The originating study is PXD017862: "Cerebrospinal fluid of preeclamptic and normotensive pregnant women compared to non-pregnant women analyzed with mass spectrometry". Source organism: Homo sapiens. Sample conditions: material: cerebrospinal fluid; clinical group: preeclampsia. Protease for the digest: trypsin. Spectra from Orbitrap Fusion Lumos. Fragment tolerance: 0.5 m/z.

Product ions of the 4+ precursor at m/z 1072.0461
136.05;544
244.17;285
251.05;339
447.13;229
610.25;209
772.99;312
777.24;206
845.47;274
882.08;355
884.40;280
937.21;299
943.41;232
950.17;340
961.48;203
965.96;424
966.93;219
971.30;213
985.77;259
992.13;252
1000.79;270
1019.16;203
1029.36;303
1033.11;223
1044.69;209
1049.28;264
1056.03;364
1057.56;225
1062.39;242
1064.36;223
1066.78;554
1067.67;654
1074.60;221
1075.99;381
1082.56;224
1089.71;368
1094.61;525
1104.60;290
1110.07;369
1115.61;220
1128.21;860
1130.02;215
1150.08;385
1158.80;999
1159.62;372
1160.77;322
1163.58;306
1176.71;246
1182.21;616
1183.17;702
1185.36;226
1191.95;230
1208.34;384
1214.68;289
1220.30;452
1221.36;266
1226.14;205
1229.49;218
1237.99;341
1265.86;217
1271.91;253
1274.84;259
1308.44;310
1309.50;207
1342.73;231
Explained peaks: [(961.48, "y7"), (1089.71, "y8"), (937.21, "y16++"), (1074.60, "y18++"), (1110.07, "y19++"), (1158.80, "y20++"), (1208.34, "y21++"), (1265.86, "y22++"), (965.96, "y25+++"), (1094.61, "y29+++"), (1128.21, "y30+++"), (1220.30, "y32+++"), (1308.44, "y34+++"), (251.05, "b2"), (1062.39, "b9"), (985.77, "b17++"), (943.41, "y7-H2O"), (447.13, "b4-H2O"), (610.25, "b5-H2O"), (772.99, "y20+++ or y12++"), (1067.67, "prec-H2O++++"), (136.05, "Y immonium")]
Plausible peptides: {"YSLTYIYTGLSKHVEDVPAFQALGSLNDLQFFRYNSK": "99%"}
Molecular formula: C199H294N48O58; Calculated monoisotopic mass: 4284.1532 Da; Precursor mass error: +0.5 ppm; Matched intensity: 41%; Bond coverage: 15 of 36; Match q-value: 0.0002; Protein's organism: Homo sapiens; Order taken from the database: Y1-S2, T4-Y5, I6-Y7, L10-K12, H13-E15, F20-Q21, A22-L29, F31-K37